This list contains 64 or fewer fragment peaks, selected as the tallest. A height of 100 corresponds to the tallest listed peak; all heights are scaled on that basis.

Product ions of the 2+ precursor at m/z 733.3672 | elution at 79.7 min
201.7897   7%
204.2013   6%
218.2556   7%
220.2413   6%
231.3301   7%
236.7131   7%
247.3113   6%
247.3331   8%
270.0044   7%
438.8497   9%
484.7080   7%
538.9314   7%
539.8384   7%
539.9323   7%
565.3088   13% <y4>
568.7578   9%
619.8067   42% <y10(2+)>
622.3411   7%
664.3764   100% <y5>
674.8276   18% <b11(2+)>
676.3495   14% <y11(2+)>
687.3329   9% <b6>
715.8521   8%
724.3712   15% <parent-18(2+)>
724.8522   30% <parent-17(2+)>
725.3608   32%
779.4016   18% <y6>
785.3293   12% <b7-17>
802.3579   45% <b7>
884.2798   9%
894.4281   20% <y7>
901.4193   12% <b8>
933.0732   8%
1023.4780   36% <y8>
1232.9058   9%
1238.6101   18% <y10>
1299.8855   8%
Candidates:
* NLSKEDDVRQYV (0.99)
Mass error: -0.7 ppm
Protein's organism: Homo sapiens
Precursor neutral mass: 1464.720 Da
Residues whose order the peaks leave open: S3-K4, R9-Y11

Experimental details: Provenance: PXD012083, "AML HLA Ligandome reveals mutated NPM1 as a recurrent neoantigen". Sample species: Homo sapiens. The sample: material: peripheral blood mononuclear cells; clinical group: acute myeloid leukemia; extract: HLA-bound peptides (immunoprecipitation). Digestion: none; peptides measured without protease treatment. The peptide ions were fragmented by CID.